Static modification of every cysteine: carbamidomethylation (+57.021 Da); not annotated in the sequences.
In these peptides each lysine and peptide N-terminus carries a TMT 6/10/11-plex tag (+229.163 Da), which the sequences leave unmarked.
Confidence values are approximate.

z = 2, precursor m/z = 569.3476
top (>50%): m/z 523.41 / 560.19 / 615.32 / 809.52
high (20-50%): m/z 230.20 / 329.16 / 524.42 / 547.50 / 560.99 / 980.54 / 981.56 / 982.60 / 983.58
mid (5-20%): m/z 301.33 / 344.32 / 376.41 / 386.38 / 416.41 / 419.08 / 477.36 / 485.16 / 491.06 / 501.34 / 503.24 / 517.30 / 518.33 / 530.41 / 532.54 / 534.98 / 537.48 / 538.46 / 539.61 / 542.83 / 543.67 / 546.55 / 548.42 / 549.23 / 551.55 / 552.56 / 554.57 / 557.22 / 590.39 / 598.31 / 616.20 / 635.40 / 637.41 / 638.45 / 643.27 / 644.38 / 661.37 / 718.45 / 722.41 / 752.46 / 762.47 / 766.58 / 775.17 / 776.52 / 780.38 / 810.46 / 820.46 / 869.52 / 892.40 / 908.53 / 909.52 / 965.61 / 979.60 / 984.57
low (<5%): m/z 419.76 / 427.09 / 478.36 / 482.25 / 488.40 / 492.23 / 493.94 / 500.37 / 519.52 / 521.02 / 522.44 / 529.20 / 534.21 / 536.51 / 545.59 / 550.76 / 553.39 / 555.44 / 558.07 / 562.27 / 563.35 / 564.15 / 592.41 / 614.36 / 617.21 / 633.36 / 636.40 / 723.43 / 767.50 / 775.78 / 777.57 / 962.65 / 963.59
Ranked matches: {"VSSSATK": "high"}
Mods: only the fixed ones | Explained intensity: 25% | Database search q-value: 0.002 | Protein's organism: Homo sapiens
Ion assignments: a1+ at 301.33, b1+ at 329.16, y1+ at 376.41, b2+ at 416.41, y2+ at 477.36, y2+ M+1 at 478.36, b3+ at 503.24, y3-H2O+ at 530.41, y3+ at 548.42, parent-H2O++ at 560.19, b4+ at 590.39, y4+ at 635.40, y4+ M+1 at 636.40, b5+ at 661.37, y5+ at 722.41, y5+ M+1 at 723.43, b6+ at 762.47, y6+ at 809.52, y6+ M+1 at 810.46

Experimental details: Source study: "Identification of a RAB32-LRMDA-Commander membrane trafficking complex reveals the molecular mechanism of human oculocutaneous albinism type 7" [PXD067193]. The analysed material came from Homo sapiens. The study identifies LRMDA as a Commander (Retriever) binding protein that links Commander to RAB32, and tests its role in melanosome biogenesis and oculocutaneous albinism type 7. GFP-trap interactomes of GFP-LRMDA (wild type and point mutants) versus GFP in RPE1-hTERT cells, and of GFP-VPS26C in MNT1 melanocytes, were quantified with TMT multiplexed proteomics. Recorded for this sample: material: GFP-trap pulldown from cultured cells; treatment: GFP-trap pull-down; method: TMT 10plex, high-pH fractionated, SPS-MS3, Proteome Discoverer result file. The sample was digested using trypsin. Fragmentation used: CID. Fragments were measured at unit resolution, so match them within 0.5 m/z.